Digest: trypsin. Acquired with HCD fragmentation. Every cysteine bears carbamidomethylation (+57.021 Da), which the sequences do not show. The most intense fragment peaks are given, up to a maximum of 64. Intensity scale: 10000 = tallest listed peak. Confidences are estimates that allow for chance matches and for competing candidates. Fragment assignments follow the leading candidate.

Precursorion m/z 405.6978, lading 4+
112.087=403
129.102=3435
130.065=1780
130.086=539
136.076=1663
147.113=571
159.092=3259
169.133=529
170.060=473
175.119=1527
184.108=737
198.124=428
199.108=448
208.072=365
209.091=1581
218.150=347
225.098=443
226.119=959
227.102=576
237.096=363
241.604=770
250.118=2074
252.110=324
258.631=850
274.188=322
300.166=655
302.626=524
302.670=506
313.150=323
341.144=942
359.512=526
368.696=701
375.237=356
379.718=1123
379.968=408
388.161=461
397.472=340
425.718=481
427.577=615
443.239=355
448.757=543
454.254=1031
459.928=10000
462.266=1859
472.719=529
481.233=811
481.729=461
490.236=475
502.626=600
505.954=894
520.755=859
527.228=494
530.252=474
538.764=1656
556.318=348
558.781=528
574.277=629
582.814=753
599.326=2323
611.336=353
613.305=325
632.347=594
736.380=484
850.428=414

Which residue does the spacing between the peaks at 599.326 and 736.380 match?
The gap equals 137.054 and corresponds to histidine (H), which has a residue mass of 137.059.

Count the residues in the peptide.
Length: 13 residues.

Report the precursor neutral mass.
1618.762 Da, which is the difference m/z − 1.00728 multiplied by 4.

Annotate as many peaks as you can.
112.087	imm. R-NH3
159.092	imm. W
175.119	y1
226.119	b2-H2O
227.102	b2-NH3
274.188	y2
300.166	y5^2+
341.144	b3-NH3
359.512	y9^3+
368.696	y6^2+
375.237	y3
425.718	y7^2+
462.266	y4
481.233	y8-H2O^2+
481.729	y8-NH3^2+
490.236	y8^2+
527.228	b4-NH3
530.252	y9-NH3^2+
538.764	y9^2+
599.326	y5
736.380	y6
850.428	y7

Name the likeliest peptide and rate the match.
KDNWPENHHSTVR [0.99]

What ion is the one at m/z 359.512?
That peak, m/z 359.512, is y9^3+: the last 9 residues (PENHHSTVR), charge 3+.

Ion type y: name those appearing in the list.
y1, y2, y3, y4, y5, y6, y7, y8 and y9.

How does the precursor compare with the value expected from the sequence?
Theoretical m/z = 405.6973, thus error = +1.3 ppm.

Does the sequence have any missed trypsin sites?
1 altogether: after K1.